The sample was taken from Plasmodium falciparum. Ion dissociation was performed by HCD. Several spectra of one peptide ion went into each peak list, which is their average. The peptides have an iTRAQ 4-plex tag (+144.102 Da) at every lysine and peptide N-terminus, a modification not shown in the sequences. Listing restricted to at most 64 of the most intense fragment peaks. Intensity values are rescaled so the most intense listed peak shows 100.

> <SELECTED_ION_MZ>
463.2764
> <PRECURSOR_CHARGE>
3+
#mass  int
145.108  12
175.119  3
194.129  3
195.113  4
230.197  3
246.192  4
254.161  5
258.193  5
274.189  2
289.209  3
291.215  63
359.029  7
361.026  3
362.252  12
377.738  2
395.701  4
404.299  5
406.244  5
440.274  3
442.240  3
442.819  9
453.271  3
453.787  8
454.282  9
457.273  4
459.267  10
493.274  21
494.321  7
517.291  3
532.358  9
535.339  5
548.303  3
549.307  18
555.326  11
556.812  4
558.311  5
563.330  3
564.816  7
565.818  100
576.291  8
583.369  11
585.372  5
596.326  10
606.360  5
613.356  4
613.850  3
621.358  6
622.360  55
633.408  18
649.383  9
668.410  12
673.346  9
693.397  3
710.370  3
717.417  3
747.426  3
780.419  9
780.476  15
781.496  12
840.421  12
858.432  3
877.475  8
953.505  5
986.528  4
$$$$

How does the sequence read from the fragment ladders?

A neutral mass of 1386.807 Da follows from the precursor at m/z 463.2764 with charge 3+.

y fragments, read from the C-terminus, starting with one water and one proton (19.018):
y1 291.215: +272.197 = K(+144.10)
y2 406.244: +115.029 = D
y3 493.274: +87.030 = S
y4 606.360: +113.086 = L/I
y6 780.419: +174.059 = a gap, perhaps A + C, or S + S
y7 877.475: +97.056 = P
Spacing between the final y ion and MH+: 510.34 = a gap (residues unknown)

What the steps support is {510.34}P{174.059}LSDK; they leave the rest open. L = Leu or Ile.

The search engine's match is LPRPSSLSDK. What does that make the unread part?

- [+144.1021]-LPR: calculated 510.340, observed 510.34
- SS: calculated 174.064, observed 174.059
The peptide's calculated mass is 1386.807 Da.

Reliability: 99%
Peak identities:
- 145.108: cleaved tag
- 195.113: y2-NH3 2+
- 230.197: a1
- 254.161: int(PR)
- 258.193: b1
- 274.189: y1-NH3
- 291.215: y1
- 406.244: y2
- 457.273: p-H2O 3+
- 493.274: y3
- 494.321: b3-NH3
- 517.291: y8 2+
- 549.307: b9 2+
- 556.812: y9-H2O 2+
- 565.818: y9 2+
- 606.360: y4
- 780.419: y6
- 877.475: y7